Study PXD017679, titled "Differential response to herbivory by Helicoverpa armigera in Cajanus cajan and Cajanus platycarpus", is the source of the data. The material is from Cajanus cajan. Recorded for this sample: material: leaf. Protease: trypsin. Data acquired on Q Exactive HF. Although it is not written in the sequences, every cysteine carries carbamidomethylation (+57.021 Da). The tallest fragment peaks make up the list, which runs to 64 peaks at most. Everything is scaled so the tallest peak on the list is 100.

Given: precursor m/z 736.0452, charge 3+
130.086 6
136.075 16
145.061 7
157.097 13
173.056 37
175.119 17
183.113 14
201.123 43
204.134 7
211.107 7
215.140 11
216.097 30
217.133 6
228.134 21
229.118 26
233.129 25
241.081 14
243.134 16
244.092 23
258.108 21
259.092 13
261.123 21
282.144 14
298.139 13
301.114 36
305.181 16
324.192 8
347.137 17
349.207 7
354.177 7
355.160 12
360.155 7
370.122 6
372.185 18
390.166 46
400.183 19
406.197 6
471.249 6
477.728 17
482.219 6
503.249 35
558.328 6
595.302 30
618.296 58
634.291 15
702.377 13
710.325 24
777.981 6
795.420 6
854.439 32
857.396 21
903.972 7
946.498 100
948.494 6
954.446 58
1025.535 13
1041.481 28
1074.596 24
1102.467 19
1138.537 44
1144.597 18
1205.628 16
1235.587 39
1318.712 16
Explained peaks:
* 204.13 = y2
* 305.18 = y3
* 558.33 = y6
* 702.38 = y8
* 946.50 = y10
* 1074.60 = y11
* 1205.63 = y12
* 1318.71 = y13
* 854.44 = y16(2+)
* 903.97 = y17(2+)
* 173.06 = b2
* 244.09 = b3
* 301.11 = b4
* 400.18 = b5
* 130.09 = y1-NH3
* 482.22 = b6-NH3
* 145.06 = a2
* 216.10 = a3
* 372.19 = a5
* 228.13 = internal AGV
* 390.17 = internal PYE
* 406.20 = internal YEL
* 503.25 = internal PYEL
* 634.29 = internal PYELM
* 136.08 = imm(Y)
Suggested sequence: N(+0.98)GAGVVPYELMKPFSGPGVTGK
Certainty: 0.95
Mods: deamidation on N1 | Precursor mass error: -0.1 ppm | Share of listed intensity explained: 43% | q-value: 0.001 | Protein match: Lipoxygenase (KK1_043046, A0A151R074) | Protein positions: 876-897 | Species: Cajanus cajan